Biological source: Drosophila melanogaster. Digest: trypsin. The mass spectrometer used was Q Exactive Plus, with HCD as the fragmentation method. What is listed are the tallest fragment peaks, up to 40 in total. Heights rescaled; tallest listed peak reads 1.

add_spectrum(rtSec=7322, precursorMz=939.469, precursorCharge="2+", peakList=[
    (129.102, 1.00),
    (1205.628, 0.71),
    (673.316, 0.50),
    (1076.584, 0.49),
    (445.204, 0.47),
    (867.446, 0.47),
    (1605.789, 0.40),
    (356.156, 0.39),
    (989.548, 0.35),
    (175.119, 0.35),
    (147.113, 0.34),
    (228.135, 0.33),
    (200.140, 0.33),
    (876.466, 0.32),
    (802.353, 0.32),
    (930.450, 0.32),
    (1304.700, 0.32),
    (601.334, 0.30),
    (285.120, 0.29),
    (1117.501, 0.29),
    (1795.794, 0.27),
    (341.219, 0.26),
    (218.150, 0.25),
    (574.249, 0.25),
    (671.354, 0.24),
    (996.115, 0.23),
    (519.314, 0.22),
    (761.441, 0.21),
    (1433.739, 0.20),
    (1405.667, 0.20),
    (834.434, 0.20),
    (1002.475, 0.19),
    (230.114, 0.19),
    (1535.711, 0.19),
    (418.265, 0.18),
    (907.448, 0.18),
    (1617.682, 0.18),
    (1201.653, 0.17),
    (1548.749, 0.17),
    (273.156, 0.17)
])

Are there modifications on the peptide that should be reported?
No, there is none to report.

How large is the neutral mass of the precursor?
Taking the proton mass 1.00728 off the m/z and then multiplying by 2 gives 1876.923 Da.

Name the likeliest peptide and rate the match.
SGKGDEVESLDIETSLAK (firm, 99%)

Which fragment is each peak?
129.102 (y1-18); 1205.628 (y11); 673.316 (b7); 1076.584 (y10); 445.204 (b5); 867.446 (y16^2); 1605.789 (y15); 989.548 (y9); 147.113 (y1); 200.140 (y2-18); 876.466 (y8); 802.353 (b8); 1304.700 (y12); 1117.501 (b11); 218.150 (y2); 574.249 (b6); 519.314 (y5); 761.441 (y7); 1433.739 (y13); 1002.475 (b10); 418.265 (y4); 273.156 (b3)